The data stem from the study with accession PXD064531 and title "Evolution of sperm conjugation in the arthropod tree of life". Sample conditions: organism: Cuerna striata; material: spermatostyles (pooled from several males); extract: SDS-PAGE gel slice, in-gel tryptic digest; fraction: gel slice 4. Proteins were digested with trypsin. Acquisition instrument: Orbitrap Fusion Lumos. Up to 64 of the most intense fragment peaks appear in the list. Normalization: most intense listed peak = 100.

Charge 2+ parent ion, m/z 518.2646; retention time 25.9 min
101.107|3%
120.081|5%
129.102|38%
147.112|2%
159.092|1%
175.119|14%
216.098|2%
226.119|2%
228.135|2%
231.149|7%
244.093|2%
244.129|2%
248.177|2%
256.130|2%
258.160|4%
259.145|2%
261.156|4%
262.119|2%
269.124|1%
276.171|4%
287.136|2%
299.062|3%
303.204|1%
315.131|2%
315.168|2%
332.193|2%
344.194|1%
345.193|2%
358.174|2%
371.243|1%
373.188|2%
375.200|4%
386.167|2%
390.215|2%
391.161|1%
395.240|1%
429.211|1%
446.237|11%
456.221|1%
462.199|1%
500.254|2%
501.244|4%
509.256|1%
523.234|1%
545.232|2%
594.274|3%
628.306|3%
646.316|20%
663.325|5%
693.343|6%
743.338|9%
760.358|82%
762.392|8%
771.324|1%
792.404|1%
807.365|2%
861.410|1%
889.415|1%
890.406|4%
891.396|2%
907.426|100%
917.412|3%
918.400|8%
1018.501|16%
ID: KFNEAAAER (0.99)
Mods: none; Elemental formula: C44H70N14O15; Precursor mass error: +0.1 ppm; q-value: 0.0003; Protein match: C2HC/C3H-type domain-containing protein (g.35379, A0A1B6F175); Observed mass: 1034.515 Da
Identified fragments:
101.107|3% (a1)
120.081|5% (F immonium)
129.102|38% (?)
147.112|2% (?)
159.092|1% (?)
175.119|14% (y1)
216.098|2% (int NE-CO)
226.119|2% (?)
228.135|2% (?)
231.149|7% (?)
244.093|2% (int NE)
244.129|2% (?)
248.177|2% (a2)
256.130|2% (?)
258.160|4% (b2-H2O)
259.145|2% (?)
261.156|4% (?)
262.119|2% (int FN)
269.124|1% (?)
276.171|4% (b2)
287.136|2% (y2-NH3)
299.062|3% (?)
303.204|1% (?)
315.131|2% (int NEA)
315.168|2% (?)
332.193|2% (?)
344.194|1% (?)
345.193|2% (?)
358.174|2% (y3-NH3)
371.243|1% (?)
373.188|2% (b3-NH3)
375.200|4% (y3)
386.167|2% (int NEAA)
390.215|2% (b3)
391.161|1% (int FNE)
395.240|1% (?)
429.211|1% (y4-NH3)
446.237|11% (y4)
456.221|1% (?)
462.199|1% (int FNEA)
500.254|2% (?)
501.244|4% (b4-H2O)
509.256|1% (p-H2O++)
523.234|1% (?)
545.232|2% (?)
594.274|3% (?)
628.306|3% (y6-H2O)
646.316|20% (y6)
663.325|5% (?)
693.343|6% (?)
743.338|9% (y7-NH3)
760.358|82% (y7)
762.392|8% (?)
771.324|1% (?)
792.404|1% (?)
807.365|2% (?)
861.410|1% (b8)
889.415|1% (y8-H2O)
890.406|4% (y8-NH3)
891.396|2% (?)
907.426|100% (y8)
917.412|3% (?)
918.400|8% (?)
1018.501|16% (?)